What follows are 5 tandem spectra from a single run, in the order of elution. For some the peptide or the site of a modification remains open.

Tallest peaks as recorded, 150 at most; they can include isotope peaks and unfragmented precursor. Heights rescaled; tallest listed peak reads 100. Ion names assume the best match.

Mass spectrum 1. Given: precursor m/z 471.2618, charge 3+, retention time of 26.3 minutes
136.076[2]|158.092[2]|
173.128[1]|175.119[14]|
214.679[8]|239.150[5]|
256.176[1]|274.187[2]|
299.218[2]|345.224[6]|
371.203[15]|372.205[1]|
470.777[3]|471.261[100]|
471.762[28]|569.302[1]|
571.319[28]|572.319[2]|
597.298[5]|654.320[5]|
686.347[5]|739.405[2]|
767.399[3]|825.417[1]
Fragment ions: nothing assigned
Peptide candidates: unknown

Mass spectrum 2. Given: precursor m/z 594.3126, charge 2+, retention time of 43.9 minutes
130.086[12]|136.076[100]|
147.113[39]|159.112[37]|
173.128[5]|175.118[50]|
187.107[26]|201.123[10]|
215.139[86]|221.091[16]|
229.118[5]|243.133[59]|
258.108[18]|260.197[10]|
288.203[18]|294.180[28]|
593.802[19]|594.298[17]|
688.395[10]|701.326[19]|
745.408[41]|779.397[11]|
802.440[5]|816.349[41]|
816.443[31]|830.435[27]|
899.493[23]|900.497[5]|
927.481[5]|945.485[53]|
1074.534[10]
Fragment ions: nothing assigned
Peptide candidates: unassigned

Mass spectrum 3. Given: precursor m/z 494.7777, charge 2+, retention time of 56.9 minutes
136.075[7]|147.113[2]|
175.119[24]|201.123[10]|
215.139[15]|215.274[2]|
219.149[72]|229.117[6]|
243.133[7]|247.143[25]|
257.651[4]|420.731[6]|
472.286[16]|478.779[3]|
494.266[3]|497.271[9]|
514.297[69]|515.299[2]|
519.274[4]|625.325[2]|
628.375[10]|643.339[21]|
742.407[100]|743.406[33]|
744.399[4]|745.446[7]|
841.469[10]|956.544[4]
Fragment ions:
- y_1 +R, 175.119
- y_4 +PLE, 514.297
- y_4^2, 257.651
- y_5 +E, 643.339
- y_6 +V, 742.407
- y_7 +V, 841.469
- b_2 +FV, 247.143
- y_4-NH3, 497.271
- y_5-H2O, 625.325
- a_2, 219.149
- int VE-CO, 201.123
- int LE-CO, 215.139
- int VE, 229.117
- int LE, 243.133
- y_4 M+1, 515.299
- y_6 M+1, 743.406
Peptide candidates:
#1 FVVEPLER (0.90)
Modifications: none | Formula: C46H73N11O13 | Intensity explained: 86%

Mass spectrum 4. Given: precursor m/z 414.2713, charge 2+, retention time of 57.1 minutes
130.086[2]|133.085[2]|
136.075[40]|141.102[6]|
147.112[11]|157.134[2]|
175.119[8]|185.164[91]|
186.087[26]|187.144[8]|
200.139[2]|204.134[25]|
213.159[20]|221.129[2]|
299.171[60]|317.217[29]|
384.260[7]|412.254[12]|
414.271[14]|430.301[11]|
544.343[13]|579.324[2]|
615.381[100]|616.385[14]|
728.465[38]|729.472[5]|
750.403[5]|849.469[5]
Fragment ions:
- y_1 +K, 147.112
- y_2 +G, 204.134
- y_3 +L, 317.217
- y_4 +L, 430.301
- y_5 +N, 544.343
- y_6 +A, 615.381
- y_7 +L, 728.465
- b_2 +VL, 213.159
- y_1-NH3, 130.086
- a_2, 185.164
- prec^2, 414.271
- int AN, 186.087
- int LAN, 299.171
- int LANL, 412.254
- y_6 M+1, 616.385
- y_7 M+1, 729.472
Peptide candidates:
#1 VLANLLGK (0.99)
Modifications: none | Formula: C38H70N10O10 | Intensity explained: 84%

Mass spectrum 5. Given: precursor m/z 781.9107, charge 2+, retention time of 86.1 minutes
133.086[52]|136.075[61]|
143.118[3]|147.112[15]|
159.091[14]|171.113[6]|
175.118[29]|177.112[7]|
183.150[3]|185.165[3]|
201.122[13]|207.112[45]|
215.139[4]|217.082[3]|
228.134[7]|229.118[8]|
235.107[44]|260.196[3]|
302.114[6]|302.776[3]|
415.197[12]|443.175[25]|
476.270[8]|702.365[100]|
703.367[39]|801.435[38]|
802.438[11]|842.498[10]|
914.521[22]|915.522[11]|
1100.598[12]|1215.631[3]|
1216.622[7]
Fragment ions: nothing assigned
Peptide candidates: no reliable match

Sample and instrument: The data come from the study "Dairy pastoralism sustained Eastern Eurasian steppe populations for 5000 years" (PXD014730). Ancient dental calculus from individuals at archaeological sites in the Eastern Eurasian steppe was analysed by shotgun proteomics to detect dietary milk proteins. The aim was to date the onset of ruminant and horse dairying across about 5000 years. Sample details: organism: Homo sapiens (ancient); material: dental calculus; extract: demineralized, SP3 protein extraction. The proteins had been digested by trypsin. Mass spectrometer: Q Exactive.